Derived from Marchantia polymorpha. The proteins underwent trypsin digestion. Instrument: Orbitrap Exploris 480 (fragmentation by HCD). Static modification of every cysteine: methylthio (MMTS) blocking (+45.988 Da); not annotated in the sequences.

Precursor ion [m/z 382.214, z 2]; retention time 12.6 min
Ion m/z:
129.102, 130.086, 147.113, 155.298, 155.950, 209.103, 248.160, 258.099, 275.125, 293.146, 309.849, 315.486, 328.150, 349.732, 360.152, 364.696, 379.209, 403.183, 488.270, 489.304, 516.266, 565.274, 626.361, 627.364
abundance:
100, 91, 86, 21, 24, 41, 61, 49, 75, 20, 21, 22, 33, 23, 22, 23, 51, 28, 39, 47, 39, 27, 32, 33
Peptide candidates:
1) HHAGITK 0.99
Elemental formula: C33H54N12O9; Calculated mass: 762.4137 Da; Intensity explained: 72%; Cleavages seen: 5 of 6; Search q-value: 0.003
Ion assignments:
y1-H2O 129.10
y1-NH3 130.09
y1 147.11
b2 275.13
y2 248.16
int HAGI 379.21
y5 489.30
int HA 209.10
b5 516.27
a5 488.27
b3-H2O 328.15
y6 626.36
b4 403.18